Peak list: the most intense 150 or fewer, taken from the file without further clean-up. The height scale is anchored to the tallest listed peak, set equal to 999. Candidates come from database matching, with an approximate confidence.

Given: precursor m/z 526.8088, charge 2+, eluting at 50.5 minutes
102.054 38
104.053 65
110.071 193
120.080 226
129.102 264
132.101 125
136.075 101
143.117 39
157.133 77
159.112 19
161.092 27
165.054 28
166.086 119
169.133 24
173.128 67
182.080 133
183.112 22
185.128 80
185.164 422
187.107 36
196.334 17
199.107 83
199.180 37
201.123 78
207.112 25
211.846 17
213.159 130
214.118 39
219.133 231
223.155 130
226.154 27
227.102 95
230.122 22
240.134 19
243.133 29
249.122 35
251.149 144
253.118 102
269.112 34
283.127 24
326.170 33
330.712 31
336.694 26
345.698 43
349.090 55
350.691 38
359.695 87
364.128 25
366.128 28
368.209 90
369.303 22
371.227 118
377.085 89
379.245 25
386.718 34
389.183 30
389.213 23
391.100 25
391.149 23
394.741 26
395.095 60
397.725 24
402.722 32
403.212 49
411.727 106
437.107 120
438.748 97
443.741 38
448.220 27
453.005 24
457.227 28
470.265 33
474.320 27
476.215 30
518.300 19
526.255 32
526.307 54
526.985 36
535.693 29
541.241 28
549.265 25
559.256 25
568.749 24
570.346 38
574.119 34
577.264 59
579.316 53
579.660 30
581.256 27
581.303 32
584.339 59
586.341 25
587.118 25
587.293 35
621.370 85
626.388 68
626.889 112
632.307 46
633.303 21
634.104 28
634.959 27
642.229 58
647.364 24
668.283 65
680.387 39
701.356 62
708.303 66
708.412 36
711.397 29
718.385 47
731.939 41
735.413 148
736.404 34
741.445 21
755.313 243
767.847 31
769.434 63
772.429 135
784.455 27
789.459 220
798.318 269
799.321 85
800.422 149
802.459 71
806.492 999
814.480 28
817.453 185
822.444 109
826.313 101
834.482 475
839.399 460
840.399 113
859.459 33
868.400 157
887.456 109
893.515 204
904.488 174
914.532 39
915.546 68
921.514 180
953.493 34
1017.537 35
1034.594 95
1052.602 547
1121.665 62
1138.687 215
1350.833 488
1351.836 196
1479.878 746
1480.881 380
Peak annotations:
m/z 102.054: immonium E
m/z 110.071: immonium H
m/z 132.101: y1
m/z 201.123: y2-H2O
m/z 219.133: y2
m/z 223.155: a2
m/z 251.149: b2
m/z 359.695: b6-NH3^2+
m/z 368.209: b6^2+
m/z 371.227: internal KLE
m/z 379.245: b3
m/z 474.320: b4-H2O
m/z 621.370: b5
m/z 718.385: b6-NH3
m/z 735.413: b6
m/z 784.455: y7-H2O
m/z 802.459: y7
m/z 817.453: b7-NH3
m/z 834.482: b7
m/z 893.515: a8
m/z 904.488: b8-NH3
m/z 915.546: y8
m/z 921.514: b8
m/z 1052.602: precursor
Putative IDs:
* HLKLENVSL, 0.99
Formula: C47H81N13O14; Calculated monoisotopic mass: 1051.6026 Da; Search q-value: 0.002; Source protein: Golgin subfamily A member 3 (GOLGA3, Q08378); Protein positions: 612-620; Measured neutral mass: 1051.603 Da; Order taken from the database: L4-E5

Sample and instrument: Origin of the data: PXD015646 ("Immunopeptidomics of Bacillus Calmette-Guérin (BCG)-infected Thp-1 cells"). Recorded for this sample: organism: Homo sapiens infected with Mycobacterium bovis BCG; strain: THP-1; material: macrophage-like cells (PMA-differentiated); treatment: infection with BCG-GFP; extract: HLA class I-bound peptides (W6/32 immunoprecipitation); fraction: pooled odd HPLC fractions. The workflow contained no protease digestion step. The instrument was Orbitrap Fusion Lumos.